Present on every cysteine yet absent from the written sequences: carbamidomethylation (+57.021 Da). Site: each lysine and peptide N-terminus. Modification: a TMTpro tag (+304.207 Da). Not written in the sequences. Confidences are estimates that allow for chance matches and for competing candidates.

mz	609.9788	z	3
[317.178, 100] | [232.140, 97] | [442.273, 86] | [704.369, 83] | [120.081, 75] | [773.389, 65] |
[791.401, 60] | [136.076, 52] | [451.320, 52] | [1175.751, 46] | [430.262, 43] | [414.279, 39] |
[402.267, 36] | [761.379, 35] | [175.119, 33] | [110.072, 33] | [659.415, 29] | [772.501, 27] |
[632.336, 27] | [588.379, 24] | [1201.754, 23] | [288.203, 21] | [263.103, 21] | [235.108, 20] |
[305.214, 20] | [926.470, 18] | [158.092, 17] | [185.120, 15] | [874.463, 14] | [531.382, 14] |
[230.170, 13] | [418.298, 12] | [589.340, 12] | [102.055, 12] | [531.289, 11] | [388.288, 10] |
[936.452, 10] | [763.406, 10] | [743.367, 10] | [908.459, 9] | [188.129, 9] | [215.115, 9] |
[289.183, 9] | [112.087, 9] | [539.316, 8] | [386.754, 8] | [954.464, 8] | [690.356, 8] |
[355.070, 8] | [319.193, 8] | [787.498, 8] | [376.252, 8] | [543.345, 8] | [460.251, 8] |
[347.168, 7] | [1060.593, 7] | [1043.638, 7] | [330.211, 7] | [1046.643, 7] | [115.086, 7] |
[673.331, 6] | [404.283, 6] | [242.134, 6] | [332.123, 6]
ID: HFDSYIETALDGR (99%)
PTMs: only the fixed ones
Monoisotopic mass: 1826.9124 Da
Matched intensity: 59%
Organism: Homo sapiens
Residues the ladder does not order: none
Annotation: {"175.119": "y1", "232.140": "y2", "347.168": "y3", "460.251": "y4", "531.289": "y5", "632.336": "y6", "761.379": "y7", "874.463": "y8", "442.273": "b1", "589.340": "b2", "704.369": "b3", "791.401": "b4", "954.464": "b5", "158.092": "y1-NH3", "215.115": "y2-NH3", "743.367": "y7-H2O", "773.389": "b4-H2O", "936.452": "b5-H2O", "414.279": "a1", "763.406": "a4", "926.470": "a5", "235.108": "internal FD-CO", "263.103": "internal FD", "102.055": "imm. E", "110.072": "imm. H", "112.087": "imm. R-NH3", "120.081": "imm. F", "136.076": "imm. Y", "305.214": "whole tag"}

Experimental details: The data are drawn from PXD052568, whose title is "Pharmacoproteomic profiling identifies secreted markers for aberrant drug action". Species sampled: Homo sapiens. Recorded for this sample: strain: HepaRG. The protease used was trypsin.